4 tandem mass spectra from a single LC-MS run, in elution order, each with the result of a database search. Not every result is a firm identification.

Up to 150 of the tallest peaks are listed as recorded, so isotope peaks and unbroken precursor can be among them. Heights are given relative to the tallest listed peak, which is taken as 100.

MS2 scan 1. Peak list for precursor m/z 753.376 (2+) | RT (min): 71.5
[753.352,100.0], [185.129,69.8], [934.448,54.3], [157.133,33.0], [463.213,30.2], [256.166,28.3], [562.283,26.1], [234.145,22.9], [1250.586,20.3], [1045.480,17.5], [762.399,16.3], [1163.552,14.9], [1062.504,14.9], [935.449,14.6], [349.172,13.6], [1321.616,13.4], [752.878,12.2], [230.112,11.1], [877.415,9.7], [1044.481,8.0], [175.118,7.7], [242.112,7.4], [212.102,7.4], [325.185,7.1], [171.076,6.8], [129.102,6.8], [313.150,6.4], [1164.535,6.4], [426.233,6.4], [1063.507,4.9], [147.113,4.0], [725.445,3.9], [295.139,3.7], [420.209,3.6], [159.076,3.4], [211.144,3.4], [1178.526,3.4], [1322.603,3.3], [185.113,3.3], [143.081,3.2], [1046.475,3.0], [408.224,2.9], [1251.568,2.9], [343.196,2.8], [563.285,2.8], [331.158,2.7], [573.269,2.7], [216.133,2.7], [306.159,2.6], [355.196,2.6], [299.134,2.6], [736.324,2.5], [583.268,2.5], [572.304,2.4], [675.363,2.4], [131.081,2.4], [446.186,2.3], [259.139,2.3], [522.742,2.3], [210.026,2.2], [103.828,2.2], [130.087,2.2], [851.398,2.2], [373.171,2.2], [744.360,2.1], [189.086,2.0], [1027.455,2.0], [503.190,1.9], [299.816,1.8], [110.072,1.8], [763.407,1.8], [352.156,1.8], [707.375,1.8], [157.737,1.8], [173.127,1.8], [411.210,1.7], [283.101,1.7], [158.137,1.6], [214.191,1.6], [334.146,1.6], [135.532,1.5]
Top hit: unassigned

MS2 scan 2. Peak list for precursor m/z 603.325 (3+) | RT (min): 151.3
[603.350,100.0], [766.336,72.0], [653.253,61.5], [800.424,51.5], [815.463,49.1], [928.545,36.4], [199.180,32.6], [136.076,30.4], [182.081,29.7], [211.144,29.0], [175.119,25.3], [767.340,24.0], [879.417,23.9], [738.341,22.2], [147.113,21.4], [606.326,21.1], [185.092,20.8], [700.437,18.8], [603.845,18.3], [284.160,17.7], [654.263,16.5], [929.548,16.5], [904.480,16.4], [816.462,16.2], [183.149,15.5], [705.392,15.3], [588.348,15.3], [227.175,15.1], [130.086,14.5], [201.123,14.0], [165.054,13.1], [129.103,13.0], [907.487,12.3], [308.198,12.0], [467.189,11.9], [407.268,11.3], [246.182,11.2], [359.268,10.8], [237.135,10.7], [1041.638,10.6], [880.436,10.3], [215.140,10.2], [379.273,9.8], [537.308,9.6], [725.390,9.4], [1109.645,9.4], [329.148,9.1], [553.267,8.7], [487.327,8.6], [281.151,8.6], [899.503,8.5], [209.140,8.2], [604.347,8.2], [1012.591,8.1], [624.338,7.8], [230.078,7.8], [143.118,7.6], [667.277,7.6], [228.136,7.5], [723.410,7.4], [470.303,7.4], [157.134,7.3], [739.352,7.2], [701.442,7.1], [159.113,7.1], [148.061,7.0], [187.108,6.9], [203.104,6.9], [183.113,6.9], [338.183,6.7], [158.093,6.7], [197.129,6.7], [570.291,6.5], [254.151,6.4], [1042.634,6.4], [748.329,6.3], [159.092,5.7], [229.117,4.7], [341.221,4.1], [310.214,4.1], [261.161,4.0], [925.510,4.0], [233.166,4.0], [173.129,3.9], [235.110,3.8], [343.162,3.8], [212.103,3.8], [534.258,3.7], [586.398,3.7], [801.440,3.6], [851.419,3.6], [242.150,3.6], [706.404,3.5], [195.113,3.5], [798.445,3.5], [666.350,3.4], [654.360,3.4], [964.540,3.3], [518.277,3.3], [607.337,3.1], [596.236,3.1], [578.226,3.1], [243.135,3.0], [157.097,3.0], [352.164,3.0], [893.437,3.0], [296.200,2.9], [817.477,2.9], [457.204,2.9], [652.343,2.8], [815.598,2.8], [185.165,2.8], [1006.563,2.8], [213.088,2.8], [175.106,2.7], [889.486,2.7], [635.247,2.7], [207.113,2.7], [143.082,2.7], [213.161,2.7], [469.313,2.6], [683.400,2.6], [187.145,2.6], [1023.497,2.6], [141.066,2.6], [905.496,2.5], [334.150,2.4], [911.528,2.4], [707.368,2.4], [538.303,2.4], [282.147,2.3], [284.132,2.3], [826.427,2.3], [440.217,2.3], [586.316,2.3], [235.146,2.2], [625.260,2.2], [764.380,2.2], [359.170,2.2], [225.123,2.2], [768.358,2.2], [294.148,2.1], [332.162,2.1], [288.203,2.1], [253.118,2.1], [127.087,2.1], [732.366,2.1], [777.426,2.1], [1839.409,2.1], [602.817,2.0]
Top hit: HVDDEGILLDNVQLVK selected as M+1 - very high
Mods: none
Molecular formula: C79H131N21O27
Share of listed intensity explained: 37%
Stretches of unproven order: H1-V2
Marked peaks: 147.113 is y1, 246.182 is y2, 359.268 is y3, 487.327 is y4, 586.398 is y5, 700.437 is y6, 815.463 is y7, 928.545 is y8, 1041.638 is y9, 237.135 is b2, 352.164 is b3, 467.189 is b4, 596.236 is b5, 653.253 is b6, 766.336 is b7, 879.417 is b8, 440.217 is b8^2+, 129.103 is y1-H2O, 130.086 is y1-NH3, 469.313 is y4-H2O, 470.303 is y4-NH3, 683.400 is y6-NH3, 798.445 is y7-NH3, 911.528 is y8-NH3, 334.150 is b3-H2O, 578.226 is b5-H2O, 635.247 is b6-H2O, 748.329 is b7-H2O, 209.140 is a2, 625.260 is a6, 738.341 is a7, 329.148 is DNV internal, 341.221 is VQL internal, 343.162 is LDN internal, 457.204 is DNVQ internal, 701.442 is y6 isotope, 767.340 is b7 isotope, 816.462 is y7 isotope, 929.548 is y8 isotope, 1042.634 is y9 isotope

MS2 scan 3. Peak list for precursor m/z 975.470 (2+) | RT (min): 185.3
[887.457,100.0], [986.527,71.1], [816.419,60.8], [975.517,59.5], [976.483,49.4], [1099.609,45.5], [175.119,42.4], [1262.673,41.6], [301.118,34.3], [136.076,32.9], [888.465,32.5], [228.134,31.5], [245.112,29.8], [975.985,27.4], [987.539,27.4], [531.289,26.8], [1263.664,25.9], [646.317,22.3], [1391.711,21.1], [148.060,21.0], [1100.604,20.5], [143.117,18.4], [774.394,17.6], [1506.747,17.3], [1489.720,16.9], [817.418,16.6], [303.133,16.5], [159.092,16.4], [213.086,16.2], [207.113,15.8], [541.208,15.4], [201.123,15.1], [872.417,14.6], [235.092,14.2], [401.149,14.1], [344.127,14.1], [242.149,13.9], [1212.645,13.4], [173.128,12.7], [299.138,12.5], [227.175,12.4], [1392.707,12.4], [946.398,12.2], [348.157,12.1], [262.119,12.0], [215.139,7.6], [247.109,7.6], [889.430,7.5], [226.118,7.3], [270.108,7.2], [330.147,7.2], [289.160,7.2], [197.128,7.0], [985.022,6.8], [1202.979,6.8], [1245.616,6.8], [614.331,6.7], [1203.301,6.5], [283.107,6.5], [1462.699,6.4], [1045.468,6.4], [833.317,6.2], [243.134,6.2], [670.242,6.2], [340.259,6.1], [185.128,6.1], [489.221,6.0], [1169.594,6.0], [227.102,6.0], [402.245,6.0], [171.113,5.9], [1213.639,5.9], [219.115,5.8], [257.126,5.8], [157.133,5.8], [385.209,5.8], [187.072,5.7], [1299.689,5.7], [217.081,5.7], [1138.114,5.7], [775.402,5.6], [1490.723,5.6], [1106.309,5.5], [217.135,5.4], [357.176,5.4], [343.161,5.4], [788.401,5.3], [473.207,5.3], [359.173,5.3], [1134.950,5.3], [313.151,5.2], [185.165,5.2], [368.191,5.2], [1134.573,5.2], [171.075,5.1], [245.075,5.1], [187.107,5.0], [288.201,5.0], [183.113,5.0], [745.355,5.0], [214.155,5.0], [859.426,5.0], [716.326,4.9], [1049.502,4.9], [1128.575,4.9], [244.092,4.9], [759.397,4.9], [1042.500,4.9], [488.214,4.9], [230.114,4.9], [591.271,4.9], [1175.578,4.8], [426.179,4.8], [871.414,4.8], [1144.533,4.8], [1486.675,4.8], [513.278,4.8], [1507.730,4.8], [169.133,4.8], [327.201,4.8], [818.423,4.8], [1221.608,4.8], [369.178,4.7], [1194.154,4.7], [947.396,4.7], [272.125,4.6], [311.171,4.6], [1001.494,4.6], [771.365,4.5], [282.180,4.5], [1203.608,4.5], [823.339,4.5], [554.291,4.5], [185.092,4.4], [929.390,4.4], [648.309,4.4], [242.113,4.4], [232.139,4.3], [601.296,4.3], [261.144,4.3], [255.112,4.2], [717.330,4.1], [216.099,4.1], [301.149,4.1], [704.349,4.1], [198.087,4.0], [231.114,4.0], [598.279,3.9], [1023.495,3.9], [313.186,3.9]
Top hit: GTGPMDEYLVAGIDEINR - very high
Mods: none
Molecular formula: C83H132N22O30S
Share of listed intensity explained: 49%
Stretches of unproven order: G1-G3
Marked peaks: 175.119 is y1, 289.160 is y2, 402.245 is y3, 531.289 is y4, 646.317 is y5, 759.397 is y6, 816.419 is y7, 887.457 is y8, 986.527 is y9, 1099.609 is y10, 1262.673 is y11, 1391.711 is y12, 1506.747 is y13, 216.099 is b3, 313.151 is b4, 513.278 is y4-H2O, 1489.720 is y13-NH3, 745.355 is y13-NH3^2+, 198.087 is b3-H2O, 426.179 is b5-H2O, 541.208 is b6-H2O, 670.242 is b7-H2O, 833.317 is b8-H2O, 946.398 is b9-H2O, 1045.468 is b10-H2O, 143.117 is VA-CO internal, 171.113 is VA internal, 215.139 is EI-CO internal, 217.081 is DE-CO internal, 228.134 is IN internal, 242.149 is AGI internal, 243.134 is EI internal, 245.075 is DE internal, 344.127 is PMD internal, 357.176 is EIN internal, 401.149 is GPMD internal, 136.076 is imm Y, 817.418 is y7 isotope, 818.423 is y7 2nd isotope, 888.465 is y8 isotope, 947.396 is b9-H2O isotope, 987.539 is y9 isotope, 1100.604 is y10 isotope, 1392.707 is y12 isotope, 1490.723 is y13-NH3 isotope

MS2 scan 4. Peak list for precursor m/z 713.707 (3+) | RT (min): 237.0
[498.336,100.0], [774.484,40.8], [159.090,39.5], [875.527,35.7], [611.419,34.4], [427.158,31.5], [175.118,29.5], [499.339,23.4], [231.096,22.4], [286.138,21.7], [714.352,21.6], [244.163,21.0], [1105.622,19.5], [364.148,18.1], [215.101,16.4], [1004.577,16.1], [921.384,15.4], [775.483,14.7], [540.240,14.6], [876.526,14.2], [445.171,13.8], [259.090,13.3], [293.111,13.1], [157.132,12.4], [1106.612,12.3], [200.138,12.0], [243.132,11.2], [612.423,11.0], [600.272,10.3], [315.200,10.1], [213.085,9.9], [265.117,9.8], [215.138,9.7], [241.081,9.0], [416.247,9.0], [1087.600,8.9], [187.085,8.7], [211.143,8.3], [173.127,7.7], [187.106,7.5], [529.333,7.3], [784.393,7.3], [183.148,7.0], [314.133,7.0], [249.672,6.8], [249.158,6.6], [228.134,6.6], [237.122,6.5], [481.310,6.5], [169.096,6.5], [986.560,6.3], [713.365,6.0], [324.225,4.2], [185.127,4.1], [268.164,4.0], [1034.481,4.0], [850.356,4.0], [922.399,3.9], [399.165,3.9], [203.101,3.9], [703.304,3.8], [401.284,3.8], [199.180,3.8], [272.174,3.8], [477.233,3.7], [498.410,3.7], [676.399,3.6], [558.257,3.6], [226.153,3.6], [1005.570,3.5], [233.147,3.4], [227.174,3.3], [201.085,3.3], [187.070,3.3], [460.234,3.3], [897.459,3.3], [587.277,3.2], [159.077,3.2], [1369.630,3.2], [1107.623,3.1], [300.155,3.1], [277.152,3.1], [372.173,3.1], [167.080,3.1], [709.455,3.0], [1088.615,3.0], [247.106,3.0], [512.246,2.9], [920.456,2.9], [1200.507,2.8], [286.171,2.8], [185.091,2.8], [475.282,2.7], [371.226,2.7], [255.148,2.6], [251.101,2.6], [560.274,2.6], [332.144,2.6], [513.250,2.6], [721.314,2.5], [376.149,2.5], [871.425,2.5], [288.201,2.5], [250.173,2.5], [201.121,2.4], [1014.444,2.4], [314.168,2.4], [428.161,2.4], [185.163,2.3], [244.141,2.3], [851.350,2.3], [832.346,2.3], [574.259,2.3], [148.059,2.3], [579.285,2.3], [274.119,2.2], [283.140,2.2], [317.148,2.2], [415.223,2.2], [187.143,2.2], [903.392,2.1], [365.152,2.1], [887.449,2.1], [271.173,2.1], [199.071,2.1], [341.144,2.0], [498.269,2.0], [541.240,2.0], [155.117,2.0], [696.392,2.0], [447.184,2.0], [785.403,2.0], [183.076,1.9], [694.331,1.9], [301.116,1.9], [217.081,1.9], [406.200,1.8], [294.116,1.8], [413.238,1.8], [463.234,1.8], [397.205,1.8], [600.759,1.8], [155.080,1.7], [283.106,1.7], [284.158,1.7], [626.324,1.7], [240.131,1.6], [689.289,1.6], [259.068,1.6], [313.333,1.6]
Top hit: EEWLYEAITETYIPLLR - very high
Mods: none
Molecular formula: C101H151N21O30
Share of listed intensity explained: 64%
Stretches of unproven order: none
Marked peaks: 175.118 is y1, 288.201 is y2, 401.284 is y3, 498.336 is y4, 249.672 is y4^2+, 611.419 is y5, 774.484 is y6, 875.527 is y7, 1004.577 is y8, 1105.622 is y9, 259.090 is b2, 445.171 is b3, 558.257 is b4, 721.314 is b5, 850.356 is b6, 921.384 is b7, 1034.481 is b8, 271.173 is y2-NH3, 481.310 is y4-NH3, 986.560 is y8-H2O, 1087.600 is y9-H2O, 241.081 is b2-H2O, 427.158 is b3-H2O, 540.240 is b4-H2O, 703.304 is b5-H2O, 832.346 is b6-H2O, 903.392 is b7-H2O, 231.096 is a2, 157.132 is AI-CO internal, 183.076 is EA-H2O internal, 183.148 is IP-CO internal, 185.127 is AI internal, 187.143 is IT-CO internal, 199.180 is LL-CO internal, 201.085 is EA internal, 211.143 is IP internal, 215.138 is IT internal, 227.174 is LL internal, 237.122 is TY-CO internal, 247.106 is TY-H2O internal, 249.158 is LY-CO internal, 265.117 is TY internal, 277.152 is LY internal, 293.111 is YE internal, 314.133 is TET-H2O internal, 314.168 is EAI internal, 324.225 is IPL internal, 332.144 is TET internal, 364.148 is YEA internal, 463.234 is WLY internal, 477.233 is LYEA internal, 159.090 is imm W, 250.173 is y4^2+ isotope, 294.116 is YE internal isotope, 365.152 is YEA internal isotope, 428.161 is b3-H2O isotope, 499.339 is y4 isotope, 541.240 is b4-H2O isotope, 612.423 is y5 isotope, 775.483 is y6 isotope, 876.526 is y7 isotope

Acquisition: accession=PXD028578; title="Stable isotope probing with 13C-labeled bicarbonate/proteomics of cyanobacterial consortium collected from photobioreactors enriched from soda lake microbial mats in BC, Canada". This one is from Phormidium sp. OSCR. Sample details: material: cell pellet; treatment: 13C-bicarbonate (2% 13C); setting: stirred photobioreactor, 16:8 h light:dark. The sample was digested using trypsin. The spectra come from Q Exactive, and fragmentation was by HCD.